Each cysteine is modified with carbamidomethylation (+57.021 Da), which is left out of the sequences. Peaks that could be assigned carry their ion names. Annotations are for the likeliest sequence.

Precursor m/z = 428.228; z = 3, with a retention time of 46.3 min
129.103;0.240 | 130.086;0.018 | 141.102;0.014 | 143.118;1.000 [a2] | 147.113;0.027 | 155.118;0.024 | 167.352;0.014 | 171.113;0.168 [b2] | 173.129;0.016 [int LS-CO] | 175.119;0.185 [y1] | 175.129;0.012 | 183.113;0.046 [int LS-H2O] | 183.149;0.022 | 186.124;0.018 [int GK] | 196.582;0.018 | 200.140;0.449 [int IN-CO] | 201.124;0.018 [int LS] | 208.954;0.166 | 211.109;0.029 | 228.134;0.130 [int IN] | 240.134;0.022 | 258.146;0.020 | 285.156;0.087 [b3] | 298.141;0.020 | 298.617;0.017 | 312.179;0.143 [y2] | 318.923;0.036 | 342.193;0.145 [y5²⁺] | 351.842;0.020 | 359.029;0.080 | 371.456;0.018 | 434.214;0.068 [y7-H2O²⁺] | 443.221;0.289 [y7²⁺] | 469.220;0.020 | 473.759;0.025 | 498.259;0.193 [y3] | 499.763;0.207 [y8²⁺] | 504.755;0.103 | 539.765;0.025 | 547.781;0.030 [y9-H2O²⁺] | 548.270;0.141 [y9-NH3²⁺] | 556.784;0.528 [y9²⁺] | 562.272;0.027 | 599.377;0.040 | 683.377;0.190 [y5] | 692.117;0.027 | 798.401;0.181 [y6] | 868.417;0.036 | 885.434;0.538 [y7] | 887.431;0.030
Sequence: GINLSDGKWHR (99%)
Modified residues: none; Chemical formula: C56H87N19O16; Theoretical neutral mass: 1281.6578 Da; Share of listed intensity explained: 81%; Backbone bonds with an ion: 8 of 10; Order not fixed by the main ion series: G1-I2, G7-K8

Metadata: Species: Homo sapiens. Recorded for this sample: strain: MDA-MB-231 parental; material: conditioned medium (secretome); treatment: normoxia (21% oxygen); time: 24 h; medium: serum-free DMEM; method: label-free. Proteolytic enzyme: trypsin. Precursor fragmentation: HCD.